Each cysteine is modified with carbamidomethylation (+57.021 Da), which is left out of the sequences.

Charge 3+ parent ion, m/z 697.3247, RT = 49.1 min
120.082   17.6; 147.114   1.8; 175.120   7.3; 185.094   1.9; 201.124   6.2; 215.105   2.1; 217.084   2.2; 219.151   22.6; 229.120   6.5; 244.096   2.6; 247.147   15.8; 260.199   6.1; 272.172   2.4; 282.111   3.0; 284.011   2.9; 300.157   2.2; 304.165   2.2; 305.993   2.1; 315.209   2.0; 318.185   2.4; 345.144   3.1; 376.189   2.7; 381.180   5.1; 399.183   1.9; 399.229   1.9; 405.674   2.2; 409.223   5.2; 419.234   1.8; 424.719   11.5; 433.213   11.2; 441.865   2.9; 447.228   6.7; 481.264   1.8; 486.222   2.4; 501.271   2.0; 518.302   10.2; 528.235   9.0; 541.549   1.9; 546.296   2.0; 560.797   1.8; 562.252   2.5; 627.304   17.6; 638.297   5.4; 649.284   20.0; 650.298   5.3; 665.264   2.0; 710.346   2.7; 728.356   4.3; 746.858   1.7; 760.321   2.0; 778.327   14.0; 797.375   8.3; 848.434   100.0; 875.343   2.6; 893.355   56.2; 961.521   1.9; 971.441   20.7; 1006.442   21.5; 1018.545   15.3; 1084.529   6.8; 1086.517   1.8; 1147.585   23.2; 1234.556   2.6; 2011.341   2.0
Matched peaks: 175.120 y1 | 304.165 y2 | 433.213 y3 | 562.252 y4 | 649.284 y5 | 778.327 y6 | 893.355 y7 | 1006.442 y8 | 1234.556 y10 | 528.235 b5 | 627.304 b6 | 728.356 b7 | 971.441 b9 | 1084.529 b10 | 760.321 y6-H2O | 875.343 y7-H2O | 282.111 b3-H2O | 381.180 b4-H2O | 710.346 b7-H2O | 185.094 a2 | 345.144 internal TQD
First choice: DPSVEVTQDLIDESEEER, 0.99
Formula: C85H136N22O39; Calculated monoisotopic mass: 2088.9335 Da; Mass error: +9.0 ppm; Bonds covered: 13 of 17; Source protein: Serine/threonine-protein phosphatase 4 regulatory subunit 3B (PPP4R3B, Q5MIZ7); Position in protein: 104-121; Species: Homo sapiens; Measured neutral mass: 2088.952 Da; Order taken from the database: D1-E5

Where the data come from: Source organism: Homo sapiens. Cleavage enzyme: trypsin. Fragmentation mode: HCD.